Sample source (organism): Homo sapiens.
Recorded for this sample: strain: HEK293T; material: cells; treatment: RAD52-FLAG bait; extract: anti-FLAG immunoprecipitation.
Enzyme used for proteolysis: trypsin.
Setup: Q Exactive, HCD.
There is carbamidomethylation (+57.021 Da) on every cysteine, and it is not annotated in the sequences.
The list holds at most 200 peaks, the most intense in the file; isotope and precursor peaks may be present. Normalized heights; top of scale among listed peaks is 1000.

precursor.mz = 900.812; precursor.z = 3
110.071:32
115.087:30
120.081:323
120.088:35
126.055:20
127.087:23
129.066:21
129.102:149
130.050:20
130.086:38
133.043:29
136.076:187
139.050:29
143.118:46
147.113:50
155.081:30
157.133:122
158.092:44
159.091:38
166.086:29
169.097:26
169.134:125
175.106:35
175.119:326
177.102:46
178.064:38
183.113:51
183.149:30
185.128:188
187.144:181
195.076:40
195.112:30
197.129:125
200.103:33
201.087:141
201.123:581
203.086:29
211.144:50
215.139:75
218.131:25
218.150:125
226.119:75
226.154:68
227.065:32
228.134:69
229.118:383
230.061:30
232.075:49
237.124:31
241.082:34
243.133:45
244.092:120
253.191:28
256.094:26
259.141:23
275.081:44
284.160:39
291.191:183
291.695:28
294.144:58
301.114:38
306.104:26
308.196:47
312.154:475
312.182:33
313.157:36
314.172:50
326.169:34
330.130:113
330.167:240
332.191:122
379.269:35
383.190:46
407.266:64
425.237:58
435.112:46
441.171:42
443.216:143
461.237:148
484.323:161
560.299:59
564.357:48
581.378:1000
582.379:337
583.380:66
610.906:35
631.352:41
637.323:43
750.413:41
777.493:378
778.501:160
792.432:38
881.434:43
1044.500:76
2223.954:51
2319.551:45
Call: IAEELPKEPQGIIACCNPVPPLVR (90%)
Modifications: only the fixed ones | Chemical formula: C119H198N32O35S2 | Calculated monoisotopic mass: 2699.4139 Da | Intensity explained: 38% | Bond coverage: 7 of 23 | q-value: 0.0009 | Precursor neutral mass: 2699.414 Da | Order not fixed by the main ion series: I1-A2, L5-N17, P18-V19, P21-V23
Annotation: C(cam) immonium 133.043 | a2 157.133 | y1-NH3 158.092 | y1 175.119 | b2 185.128 | y5++ 291.191 | y5++ isotope 291.695 | internal PPL 308.196 | b3 314.172 | internal AEE 330.130 | internal VPPL 407.266 | internal CCN 435.112 | b4 443.216 | y4 484.323 | y5-NH3 564.357 | y5 581.378 | y5 isotope 582.379 | y5 2nd isotope 583.380 | y7 777.493 | y7 isotope 778.501